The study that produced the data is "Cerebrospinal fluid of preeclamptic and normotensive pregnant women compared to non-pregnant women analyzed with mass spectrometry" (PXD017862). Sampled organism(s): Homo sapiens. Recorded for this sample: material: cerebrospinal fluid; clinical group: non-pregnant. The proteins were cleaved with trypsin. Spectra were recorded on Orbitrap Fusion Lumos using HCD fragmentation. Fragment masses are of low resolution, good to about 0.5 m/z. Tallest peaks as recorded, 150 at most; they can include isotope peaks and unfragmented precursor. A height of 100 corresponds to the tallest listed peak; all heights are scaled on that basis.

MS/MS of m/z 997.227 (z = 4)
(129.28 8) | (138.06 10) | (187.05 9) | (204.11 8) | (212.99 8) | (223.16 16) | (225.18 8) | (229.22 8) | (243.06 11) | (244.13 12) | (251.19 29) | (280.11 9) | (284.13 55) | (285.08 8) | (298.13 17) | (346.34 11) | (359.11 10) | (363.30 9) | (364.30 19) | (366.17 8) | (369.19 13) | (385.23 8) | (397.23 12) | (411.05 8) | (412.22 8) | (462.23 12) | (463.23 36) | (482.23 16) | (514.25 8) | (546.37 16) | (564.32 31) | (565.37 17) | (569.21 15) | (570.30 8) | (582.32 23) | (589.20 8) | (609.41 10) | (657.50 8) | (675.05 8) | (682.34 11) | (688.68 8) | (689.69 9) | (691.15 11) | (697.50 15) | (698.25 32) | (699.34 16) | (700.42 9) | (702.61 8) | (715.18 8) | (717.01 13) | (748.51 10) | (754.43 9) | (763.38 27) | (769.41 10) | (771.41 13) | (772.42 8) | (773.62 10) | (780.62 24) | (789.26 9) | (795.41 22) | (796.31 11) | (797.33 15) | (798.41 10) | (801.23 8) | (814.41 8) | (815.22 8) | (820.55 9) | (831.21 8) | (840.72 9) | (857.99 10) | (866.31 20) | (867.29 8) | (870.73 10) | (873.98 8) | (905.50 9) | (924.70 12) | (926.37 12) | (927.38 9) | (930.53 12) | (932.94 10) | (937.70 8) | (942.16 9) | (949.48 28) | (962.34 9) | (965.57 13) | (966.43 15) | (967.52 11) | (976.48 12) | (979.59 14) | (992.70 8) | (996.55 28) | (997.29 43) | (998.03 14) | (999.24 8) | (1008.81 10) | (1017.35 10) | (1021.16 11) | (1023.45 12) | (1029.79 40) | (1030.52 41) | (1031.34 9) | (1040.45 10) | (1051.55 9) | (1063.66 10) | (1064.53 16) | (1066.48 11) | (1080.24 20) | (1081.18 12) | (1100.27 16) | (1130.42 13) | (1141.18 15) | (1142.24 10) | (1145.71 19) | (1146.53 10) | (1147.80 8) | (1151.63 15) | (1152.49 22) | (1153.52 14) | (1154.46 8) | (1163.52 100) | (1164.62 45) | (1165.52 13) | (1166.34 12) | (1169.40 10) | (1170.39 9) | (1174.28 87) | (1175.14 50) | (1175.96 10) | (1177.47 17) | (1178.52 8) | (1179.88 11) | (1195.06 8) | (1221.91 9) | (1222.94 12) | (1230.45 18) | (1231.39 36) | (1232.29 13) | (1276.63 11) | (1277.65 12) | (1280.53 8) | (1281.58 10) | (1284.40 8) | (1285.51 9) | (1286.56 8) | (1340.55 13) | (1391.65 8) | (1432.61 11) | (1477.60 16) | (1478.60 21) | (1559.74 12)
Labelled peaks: 462.23: y3 | 411.05: y6^2+ | 949.48: y7 | 1064.53: y8 | 1177.47: y9 | 1340.55: y10 | 1477.60: y11 | 1029.79: y17^2+ | 1145.71: y19^2+ | 1174.28: y20^2+ | 251.19: b2 | 364.30: b3 | 463.23: b4 | 564.32: b5 | 748.51: b7 | 965.57: b9 | 1151.63: b11 | 698.25: b13^2+ | 1063.66: b20^2+ | 1559.74: y12-NH3 | 546.37: b5-H2O | 223.16: a2 | 992.70: prec-H2O^4+ | 1178.52: y9 M+1
Sequence: HLIVTPSGC[+57.0215]GEQN[+0.9840]MIGMTPTVIAVHYLDETEQWEK as its M+1 isotope 70%; alternatively HLIVTPSGC[+57.0215]GEQ[+0.9840]NMIGMTPTVIAVHYLDETEQWEK as its M+1 isotope 20%
Organism: Homo sapiens
Observed mass: 3984.879 Da (M+1 peak)